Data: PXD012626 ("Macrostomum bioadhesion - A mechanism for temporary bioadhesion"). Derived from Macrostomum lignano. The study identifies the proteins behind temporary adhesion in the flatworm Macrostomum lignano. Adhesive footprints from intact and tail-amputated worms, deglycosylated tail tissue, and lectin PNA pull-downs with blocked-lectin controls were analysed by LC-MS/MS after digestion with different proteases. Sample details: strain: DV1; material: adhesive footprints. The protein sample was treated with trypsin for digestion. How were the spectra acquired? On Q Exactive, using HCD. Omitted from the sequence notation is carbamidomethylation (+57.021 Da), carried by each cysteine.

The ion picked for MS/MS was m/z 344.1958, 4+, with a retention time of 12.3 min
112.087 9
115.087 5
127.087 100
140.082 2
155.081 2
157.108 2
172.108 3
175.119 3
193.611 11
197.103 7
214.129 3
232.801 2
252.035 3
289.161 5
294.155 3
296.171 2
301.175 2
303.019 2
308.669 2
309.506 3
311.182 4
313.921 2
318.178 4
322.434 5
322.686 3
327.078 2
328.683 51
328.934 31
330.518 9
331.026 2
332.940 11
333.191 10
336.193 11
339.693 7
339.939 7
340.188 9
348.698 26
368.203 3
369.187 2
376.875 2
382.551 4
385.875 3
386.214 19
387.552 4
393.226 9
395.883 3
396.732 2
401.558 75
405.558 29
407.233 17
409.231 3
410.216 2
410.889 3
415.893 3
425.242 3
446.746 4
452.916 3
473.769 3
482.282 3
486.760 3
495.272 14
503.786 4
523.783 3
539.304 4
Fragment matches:
112.09	imm R-17
157.11	y1-18
175.12	y1
193.61	b3(2+)
289.16	y2
339.69	precursor-18(4+)
339.94	precursor-17(4+)
340.19	b5(2+)
368.20	b3-18
369.19	b3-17
386.21	b3
396.73	b6(2+)
415.89	y10(3+)
425.24	b7(2+)
Assignment: KWARHLGHVNR - 90%
Mods: none | Theoretical neutral mass: 1372.7589 Da | Matched intensity: 14% | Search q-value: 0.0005 | Species: Macrostomum lignano